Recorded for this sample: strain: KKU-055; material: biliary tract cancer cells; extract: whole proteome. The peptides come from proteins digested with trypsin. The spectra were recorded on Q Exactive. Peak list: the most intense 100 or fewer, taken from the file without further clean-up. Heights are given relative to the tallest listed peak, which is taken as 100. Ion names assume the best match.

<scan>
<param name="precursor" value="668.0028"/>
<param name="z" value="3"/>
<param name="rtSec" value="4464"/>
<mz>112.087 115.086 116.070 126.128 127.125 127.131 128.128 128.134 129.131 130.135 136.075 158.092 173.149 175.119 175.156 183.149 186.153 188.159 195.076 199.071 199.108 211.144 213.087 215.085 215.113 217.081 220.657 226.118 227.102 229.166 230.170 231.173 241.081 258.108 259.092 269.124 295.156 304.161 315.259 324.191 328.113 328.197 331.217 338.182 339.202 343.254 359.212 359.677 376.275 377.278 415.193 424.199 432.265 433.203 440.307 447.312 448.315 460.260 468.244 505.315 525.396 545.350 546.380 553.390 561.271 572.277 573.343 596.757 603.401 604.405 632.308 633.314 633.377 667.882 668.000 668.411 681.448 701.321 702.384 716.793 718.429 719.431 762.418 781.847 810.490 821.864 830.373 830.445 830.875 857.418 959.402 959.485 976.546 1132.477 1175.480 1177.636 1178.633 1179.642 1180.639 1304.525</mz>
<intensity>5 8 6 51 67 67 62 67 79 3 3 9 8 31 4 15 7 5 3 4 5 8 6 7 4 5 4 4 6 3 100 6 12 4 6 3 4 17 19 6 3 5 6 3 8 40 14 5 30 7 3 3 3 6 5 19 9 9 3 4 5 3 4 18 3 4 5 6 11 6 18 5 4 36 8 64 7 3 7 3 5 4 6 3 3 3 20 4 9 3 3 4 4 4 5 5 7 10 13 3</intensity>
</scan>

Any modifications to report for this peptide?
The answer is yes: a TMT 6/10/11-plex tag on the N-terminus.

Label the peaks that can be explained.
  175.119 y1+ +R
  304.161 y2+ +E
  433.203 y3+ +E
  295.156 y4++ +R
  359.677 y5++ +E
  424.199 y6++ +E
  596.757 y9++ +SEE
  781.847 y12++ +LQE
  830.373 y13++ +P
  343.254 b1+ +[TMT6plex]-L
  440.307 b2+ +P
  553.390 b3+ +L
  681.448 b4+ +Q
  810.490 b5+ +E
  158.092 y1-NH3+
  415.193 y3-H2O+
  572.277 y4-NH3+
  701.321 y5-NH3+
  959.402 y7-NH3+
  1175.480 y9-NH3+
  1304.525 y10-NH3+
  716.793 y11-NH3++
  821.864 y13-NH3++
  315.259 a1+
  525.396 a3+
  668.000 p+++
  339.202 internal PLQ
  468.244 internal PLQE
  112.087 immonium R-NH3
  230.170 whole tag
  126.128 reporter ion
  127.125 reporter ion
  127.131 reporter ion
  128.128 reporter ion
  128.134 reporter ion
  129.131 reporter ion
  130.135 reporter ion
  231.173 whole tag isotope
  830.875 y13++ isotope

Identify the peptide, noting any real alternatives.
[TMT6plex]-LPLQESEEEEREER
Certainty: 0.99

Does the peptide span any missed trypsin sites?
Missed cleavages: 1; C-terminal to R11.